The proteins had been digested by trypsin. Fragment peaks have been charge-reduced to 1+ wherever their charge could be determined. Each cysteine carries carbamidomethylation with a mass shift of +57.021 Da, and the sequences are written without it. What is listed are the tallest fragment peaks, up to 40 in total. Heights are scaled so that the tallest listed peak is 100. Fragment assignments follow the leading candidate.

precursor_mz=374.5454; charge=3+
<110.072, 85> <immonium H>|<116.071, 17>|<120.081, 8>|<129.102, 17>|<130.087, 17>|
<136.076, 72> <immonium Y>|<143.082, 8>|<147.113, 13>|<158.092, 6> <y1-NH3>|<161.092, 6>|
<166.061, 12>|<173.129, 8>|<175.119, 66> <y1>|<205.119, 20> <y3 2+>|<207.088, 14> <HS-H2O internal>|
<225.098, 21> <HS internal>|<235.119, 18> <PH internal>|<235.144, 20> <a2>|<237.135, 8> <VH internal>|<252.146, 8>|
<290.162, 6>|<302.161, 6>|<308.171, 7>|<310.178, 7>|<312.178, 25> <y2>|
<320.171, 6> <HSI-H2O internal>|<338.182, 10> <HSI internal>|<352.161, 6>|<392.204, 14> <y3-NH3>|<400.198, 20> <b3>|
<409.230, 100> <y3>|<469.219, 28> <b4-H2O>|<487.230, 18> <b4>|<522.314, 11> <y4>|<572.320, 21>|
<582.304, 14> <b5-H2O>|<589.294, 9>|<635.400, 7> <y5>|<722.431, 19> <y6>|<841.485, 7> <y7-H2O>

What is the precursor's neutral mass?
The neutral mass is 1120.614 Da, from (m/z − 1.00728) × 3.

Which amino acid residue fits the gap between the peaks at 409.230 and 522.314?
The spacing comes out at 113.084. That corresponds to leucine or isoleucine (L/I), residue mass 113.084.

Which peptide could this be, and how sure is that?
YVHSIIPHR, 0.99

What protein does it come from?
rhomboid protease (LOC118274876, A0A9R0EPB3, Spodoptera frugiperda), residues 101 to 109.

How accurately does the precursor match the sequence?
Compared with the calculated m/z (374.5453), the error amounts to +0.2 ppm.

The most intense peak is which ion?
Ion: y3. m/z: 409.230. Corresponds to the last 3 residues (PHR), charge 1+.

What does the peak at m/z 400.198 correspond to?
The peak at m/z 400.198 is b3: the first 3 residues (YVH), charge 1+.